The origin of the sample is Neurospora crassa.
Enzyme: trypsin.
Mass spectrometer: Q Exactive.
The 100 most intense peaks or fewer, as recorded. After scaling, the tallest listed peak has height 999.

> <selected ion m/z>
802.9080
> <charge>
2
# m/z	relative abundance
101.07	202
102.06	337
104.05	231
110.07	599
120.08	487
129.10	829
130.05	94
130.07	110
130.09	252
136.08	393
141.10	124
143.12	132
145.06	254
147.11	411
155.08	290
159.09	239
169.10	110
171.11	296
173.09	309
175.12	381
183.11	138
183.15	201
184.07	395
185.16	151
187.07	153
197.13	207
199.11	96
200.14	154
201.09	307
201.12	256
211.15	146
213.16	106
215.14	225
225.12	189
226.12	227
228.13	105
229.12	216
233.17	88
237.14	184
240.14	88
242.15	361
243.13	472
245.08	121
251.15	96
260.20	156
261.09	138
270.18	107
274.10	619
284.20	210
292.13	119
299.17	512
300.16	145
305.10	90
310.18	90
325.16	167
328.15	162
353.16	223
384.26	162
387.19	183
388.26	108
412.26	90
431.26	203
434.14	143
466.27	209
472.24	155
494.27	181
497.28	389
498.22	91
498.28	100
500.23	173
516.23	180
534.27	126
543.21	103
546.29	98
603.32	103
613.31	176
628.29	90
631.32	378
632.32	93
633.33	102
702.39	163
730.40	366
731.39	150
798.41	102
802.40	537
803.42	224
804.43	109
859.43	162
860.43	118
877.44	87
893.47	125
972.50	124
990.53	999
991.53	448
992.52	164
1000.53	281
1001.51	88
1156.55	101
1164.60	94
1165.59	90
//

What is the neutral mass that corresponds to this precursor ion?
Mass (neutral) 1603.801 Da, computed as (m/z − 1.00728) × 2.

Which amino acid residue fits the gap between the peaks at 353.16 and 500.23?
Delta = 147.07; match: phenylalanine (F) (residue mass 147.07).

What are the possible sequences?
TGGHFLFDAIDGNLK 0.95

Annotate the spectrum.
imm H = 110.07; imm F = 120.08; y1-H2O = 129.10; y1-NH3 = 130.09; y1 = 147.11; y2 = 260.20; b4 = 353.16; y4 = 431.26; b5 = 500.23; y5 = 546.29; b6 = 613.31; y9 = 992.52; b11-H2O = 1156.55
Another precursor seems to contribute: SGELEVPPEGIHVEL, 2+, precursor 802.91. Ions: b2 = 145.06; b3 = 274.10; b4 = 387.19; b5 = 516.23; y9 = 990.53